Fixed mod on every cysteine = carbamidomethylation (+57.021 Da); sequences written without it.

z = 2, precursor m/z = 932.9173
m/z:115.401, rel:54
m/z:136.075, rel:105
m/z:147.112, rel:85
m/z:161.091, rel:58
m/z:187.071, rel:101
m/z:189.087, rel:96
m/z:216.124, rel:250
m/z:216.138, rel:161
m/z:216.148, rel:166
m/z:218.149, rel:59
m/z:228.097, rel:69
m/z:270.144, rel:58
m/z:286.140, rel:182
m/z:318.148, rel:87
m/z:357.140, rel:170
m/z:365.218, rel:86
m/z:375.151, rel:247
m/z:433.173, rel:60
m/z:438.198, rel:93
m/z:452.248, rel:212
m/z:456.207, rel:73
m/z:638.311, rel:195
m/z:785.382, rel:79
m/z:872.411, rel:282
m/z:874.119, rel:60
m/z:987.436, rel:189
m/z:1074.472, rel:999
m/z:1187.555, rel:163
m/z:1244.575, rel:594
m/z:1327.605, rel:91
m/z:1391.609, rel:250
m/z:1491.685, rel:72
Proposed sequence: STGEVM(ox)GISDSFGESFAK
Assignment confidence: 0.99
Other candidates: none
Precursor mass error: +0.2 ppm
Share of listed intensity explained: 81%
Measured neutral mass: 1863.820 Da
Residues whose order the peaks leave open: S1-T2, G3-E4, G13-E14
Annotated peaks:
m/z:115.401, rel:54, ion:?
m/z:136.075, rel:105, ion:?
m/z:147.112, rel:85, ion:y1
m/z:161.091, rel:58, ion:a2
m/z:187.071, rel:101, ion:internal-GE
m/z:189.087, rel:96, ion:b2
m/z:216.124, rel:250, ion:?
m/z:216.138, rel:161, ion:?
m/z:216.148, rel:166, ion:?
m/z:218.149, rel:59, ion:y2
m/z:228.097, rel:69, ion:b3-H2O
m/z:270.144, rel:58, ion:?
m/z:286.140, rel:182, ion:internal-GEV
m/z:318.148, rel:87, ion:internal-M(ox)GI
m/z:357.140, rel:170, ion:b4-H2O
m/z:365.218, rel:86, ion:y3
m/z:375.151, rel:247, ion:b4
m/z:433.173, rel:60, ion:internal-GEVM(ox)
m/z:438.198, rel:93, ion:?
m/z:452.248, rel:212, ion:y4
m/z:456.207, rel:73, ion:b5-H2O
m/z:638.311, rel:195, ion:y6
m/z:785.382, rel:79, ion:y7
m/z:872.411, rel:282, ion:y8
m/z:874.119, rel:60, ion:?
m/z:987.436, rel:189, ion:y9
m/z:1074.472, rel:999, ion:y10
m/z:1187.555, rel:163, ion:y11
m/z:1244.575, rel:594, ion:y12
m/z:1327.605, rel:91, ion:y13-CH4SO
m/z:1391.609, rel:250, ion:y13
m/z:1491.685, rel:72, ion:?

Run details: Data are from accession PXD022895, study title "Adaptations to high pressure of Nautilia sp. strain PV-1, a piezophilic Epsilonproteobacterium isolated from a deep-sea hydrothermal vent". The biological material was derived from Nautilia sp. PV-1. Sample conditions: strain: PV-1; material: cells; genome: NZ_CP026530. Proteolytic enzyme: trypsin. Source instrument: Q Exactive HF.